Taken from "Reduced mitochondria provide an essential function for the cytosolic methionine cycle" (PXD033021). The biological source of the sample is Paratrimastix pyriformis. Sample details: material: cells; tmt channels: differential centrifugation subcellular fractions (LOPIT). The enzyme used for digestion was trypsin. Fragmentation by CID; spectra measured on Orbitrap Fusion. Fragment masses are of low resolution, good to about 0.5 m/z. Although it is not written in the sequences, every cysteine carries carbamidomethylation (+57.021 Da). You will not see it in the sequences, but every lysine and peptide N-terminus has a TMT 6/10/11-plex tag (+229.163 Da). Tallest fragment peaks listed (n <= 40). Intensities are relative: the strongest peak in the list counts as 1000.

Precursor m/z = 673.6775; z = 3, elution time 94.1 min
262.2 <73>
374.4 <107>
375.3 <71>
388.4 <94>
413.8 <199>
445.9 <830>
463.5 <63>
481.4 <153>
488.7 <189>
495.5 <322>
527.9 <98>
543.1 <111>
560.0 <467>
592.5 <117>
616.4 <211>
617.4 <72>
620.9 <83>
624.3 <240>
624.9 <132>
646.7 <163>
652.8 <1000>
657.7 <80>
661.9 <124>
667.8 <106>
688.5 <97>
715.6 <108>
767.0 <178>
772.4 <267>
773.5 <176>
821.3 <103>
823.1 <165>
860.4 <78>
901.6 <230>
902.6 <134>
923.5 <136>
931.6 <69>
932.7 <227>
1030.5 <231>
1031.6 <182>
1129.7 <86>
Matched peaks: 262.2 (y2 +SR) | 616.4 (y5 +QIL) | 715.6 (y6 +V) | 772.4 (y7 +G) | 901.6 (y8 +E) | 1030.5 (y9 +E) | 1129.7 (y10 +V) | 388.4 (b5^2+) | 445.9 (b6^2+ +D) | 495.5 (b7^2+ +V) | 560.0 (b8^2+ +E) | 624.3 (b9^2+ +E) | 652.8 (b10^2+ +G) | 823.1 (b13^2+ +VQI) | 667.8 (precursor-H2O^3+) | 617.4 (y5 isotope) | 902.6 (y8 isotope) | 1031.6 (y9 isotope)
Match: FM[Oxidation]GGHDVEEGVQILSR [0.99]
Precursor error: +0.6 ppm; Matched intensity: 64%; Protein match: Acetyl-CoA synthetase (PAPYR_1269, A0ABQ8UX06); Position in protein: 546-561; Species: Paratrimastix pyriformis; Peptide ends: one end was not made by the enzyme; Order not shown by the fragments: F1-H5, Q12-I13, S15-R16